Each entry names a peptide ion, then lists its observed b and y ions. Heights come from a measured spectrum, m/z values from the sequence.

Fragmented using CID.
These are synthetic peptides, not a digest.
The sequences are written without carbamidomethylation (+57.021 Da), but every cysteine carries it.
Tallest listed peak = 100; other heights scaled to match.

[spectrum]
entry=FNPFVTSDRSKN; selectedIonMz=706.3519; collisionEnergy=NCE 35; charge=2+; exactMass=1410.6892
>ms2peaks
1) (262.119,4) b2
2) (359.171,2) b3
3) (453.736,3) y8²⁺
4) (504.289,16) y4
5) (506.240,4) b4
6) (527.270,6) y9²⁺
7) (532.762,1) b9²⁺
8) (575.796,100) y10²⁺
9) (576.278,73) b10²⁺
10) (605.308,5) b5
11) (619.316,6) y5
12) (632.818,8) y11²⁺
13) (807.396,34) y7
14) (906.464,15) y8
15) (908.415,4) b8
16) (1053.532,4) y9
17) (1150.585,14) y10
18) (1151.548,10) b10

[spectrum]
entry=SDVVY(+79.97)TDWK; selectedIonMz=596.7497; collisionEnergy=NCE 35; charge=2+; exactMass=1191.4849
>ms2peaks
1) (203.066,5) b2
2) (275.137,1) y4²⁺
3) (302.135,38) b3
4) (333.192,15) y2
5) (401.203,25) b4
6) (446.186,7) y6²⁺
7) (448.219,4) y3
8) (495.720,88) y7²⁺
9) (549.267,19) y4
10) (553.234,5) y8²⁺
11) (644.233,9) b5
12) (745.280,2) b6
13) (792.296,100) y5
14) (860.307,14) b7
15) (891.365,93) y6
16) (990.433,15) y7
17) (1046.387,6) b8

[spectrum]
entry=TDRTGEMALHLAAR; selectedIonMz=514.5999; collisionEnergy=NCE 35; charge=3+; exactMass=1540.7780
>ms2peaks
1) (175.119,9) y1
2) (187.095,1) b3²⁺
3) (246.156,5) y2
4) (284.172,60) y5²⁺
5) (317.193,38) y3
6) (330.651,2) b6²⁺
7) (340.714,18) y6²⁺
8) (373.183,3) b3
9) (376.232,6) y7²⁺
10) (396.171,5) b7²⁺
11) (430.277,100) y4
12) (431.690,32) b8²⁺
13) (441.753,24) y8²⁺
14) (474.231,8) b4
15) (488.232,9) b9²⁺
16) (506.274,9) y9²⁺
17) (531.252,2) b5
18) (534.785,6) y10²⁺
19) (556.761,65) b10²⁺
20) (567.336,86) y5
21) (585.308,6) y11²⁺
22) (613.303,18) b11²⁺
23) (648.822,22) b12²⁺
24) (660.295,26) b6
25) (663.359,2) y12²⁺
26) (680.420,21) y6
27) (684.340,10) b13²⁺
28) (720.872,2) y13²⁺
29) (751.457,7) y7
30) (791.335,11) b7
31) (862.372,38) b8
32) (975.456,48) b9

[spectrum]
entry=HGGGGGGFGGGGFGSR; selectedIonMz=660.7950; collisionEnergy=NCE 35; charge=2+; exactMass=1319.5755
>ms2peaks
1) (195.088,21) b2
2) (252.109,4) b3
3) (309.131,4) b4
4) (319.172,6) y3
5) (366.152,6) b5
6) (423.173,4) b6
7) (466.241,4) y4
8) (480.195,6) b7
9) (523.262,6) y5
10) (563.755,2) y14²⁺
11) (580.284,10) y6
12) (592.266,23) y15²⁺
13) (627.263,17) b8
14) (637.305,17) y7
15) (684.285,8) b9
16) (694.327,54) y8
17) (741.306,6) b10
18) (798.328,4) b11
19) (841.395,17) y9
20) (855.349,4) b12
21) (898.417,19) y10
22) (955.438,17) y11
23) (1002.418,8) b13
24) (1012.460,15) y12
25) (1059.439,2) b14
26) (1069.481,37) y13
27) (1126.502,100) y14
28) (1146.471,4) b15
29) (1183.524,75) y15